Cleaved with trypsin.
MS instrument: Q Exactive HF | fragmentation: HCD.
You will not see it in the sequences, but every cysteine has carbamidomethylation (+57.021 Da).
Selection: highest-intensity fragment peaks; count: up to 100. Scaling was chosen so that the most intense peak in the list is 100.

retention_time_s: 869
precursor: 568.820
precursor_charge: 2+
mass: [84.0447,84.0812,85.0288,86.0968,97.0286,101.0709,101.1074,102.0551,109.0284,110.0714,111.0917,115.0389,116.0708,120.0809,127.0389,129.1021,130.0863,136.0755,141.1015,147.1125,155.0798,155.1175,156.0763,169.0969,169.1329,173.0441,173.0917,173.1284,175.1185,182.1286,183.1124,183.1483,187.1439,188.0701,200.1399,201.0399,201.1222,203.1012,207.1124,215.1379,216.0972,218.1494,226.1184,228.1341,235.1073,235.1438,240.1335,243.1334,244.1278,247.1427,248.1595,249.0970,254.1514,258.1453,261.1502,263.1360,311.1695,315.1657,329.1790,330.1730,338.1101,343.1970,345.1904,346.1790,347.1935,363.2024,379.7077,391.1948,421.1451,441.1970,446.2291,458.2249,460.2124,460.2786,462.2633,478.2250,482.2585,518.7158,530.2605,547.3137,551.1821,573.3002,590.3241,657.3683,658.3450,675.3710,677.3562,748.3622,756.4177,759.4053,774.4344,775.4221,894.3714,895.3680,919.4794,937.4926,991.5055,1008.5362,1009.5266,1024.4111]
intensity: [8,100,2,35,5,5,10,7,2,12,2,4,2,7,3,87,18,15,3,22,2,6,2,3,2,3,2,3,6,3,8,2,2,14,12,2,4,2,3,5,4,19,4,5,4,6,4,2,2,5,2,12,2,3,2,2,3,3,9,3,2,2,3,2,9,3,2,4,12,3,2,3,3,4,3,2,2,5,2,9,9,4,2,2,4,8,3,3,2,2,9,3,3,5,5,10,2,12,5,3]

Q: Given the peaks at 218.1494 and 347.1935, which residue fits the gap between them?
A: Difference 129.0441, in line with glutamate (E) (residue mass 129.0426).

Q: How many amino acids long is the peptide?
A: 10 residues.

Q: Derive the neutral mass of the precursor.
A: Multiplying (m/z − 1.00728) by 2 gives a neutral mass of 1135.625 Da.

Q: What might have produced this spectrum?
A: KAYVQSIEAK 0.99

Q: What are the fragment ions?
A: 147.1125 is y1 | 218.1494 is y2 | 347.1935 is y3 | 460.2786 is y4 | 547.3137 is y5 | 675.3710 is y6 | 774.4344 is y7 | 937.4926 is y8 | 1008.5362 is y9 | 200.1399 is b2 | 363.2024 is b3 | 462.2633 is b4 | 590.3241 is b5 | 677.3562 is b6 | 919.4794 is b8 | 129.1021 is y1-H2O | 130.0863 is y1-NH3 | 201.1222 is y2-NH3 | 329.1790 is y3-H2O | 657.3683 is y6-H2O | 658.3450 is y6-NH3 | 756.4177 is y7-H2O | 991.5055 is y9-NH3 | 182.1286 is b2-H2O | 183.1124 is b2-NH3 | 345.1904 is b3-H2O | 346.1790 is b3-NH3 | 573.3002 is b5-NH3 | 330.1730 is b6-H2O++ | 101.1074 is a1 | 315.1657 is internal VQS | 391.1948 is internal YVQ | 458.2249 is internal QSIE | 478.2250 is internal YVQS | 84.0447 is immonium E-H2O | 84.0812 is immonium K-NH3 | 86.0968 is immonium L/I | 101.0709 is immonium Q | 102.0551 is immonium E | 136.0755 is immonium Y

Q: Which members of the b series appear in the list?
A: b2, b3, b4, b5, b6 and b8.

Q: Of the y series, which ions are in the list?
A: y1, y2, y3, y4, y5, y6, y7, y8 and y9.

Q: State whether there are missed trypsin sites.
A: The count is 1, after K1.